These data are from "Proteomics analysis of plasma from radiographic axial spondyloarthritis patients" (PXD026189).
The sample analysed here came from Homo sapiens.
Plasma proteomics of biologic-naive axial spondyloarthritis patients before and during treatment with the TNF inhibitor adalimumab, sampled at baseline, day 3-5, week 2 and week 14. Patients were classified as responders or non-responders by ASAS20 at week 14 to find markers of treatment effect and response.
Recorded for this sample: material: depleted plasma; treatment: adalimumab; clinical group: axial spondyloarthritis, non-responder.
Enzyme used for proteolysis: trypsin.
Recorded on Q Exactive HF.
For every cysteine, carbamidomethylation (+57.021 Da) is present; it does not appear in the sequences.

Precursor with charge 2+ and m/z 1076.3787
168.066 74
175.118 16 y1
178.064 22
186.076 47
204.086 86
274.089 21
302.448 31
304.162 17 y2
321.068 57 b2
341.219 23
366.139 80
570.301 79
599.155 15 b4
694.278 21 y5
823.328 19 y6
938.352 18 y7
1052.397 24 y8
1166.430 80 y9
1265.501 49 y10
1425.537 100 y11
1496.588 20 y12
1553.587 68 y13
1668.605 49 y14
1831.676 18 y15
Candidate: CCYDGACVNNDETCEQ[Deamidated]R - high
Bonds covered: 13 of 16
Source protein: Complement C5 (C5, P01031)
Residues the ladder does not order: T13-E15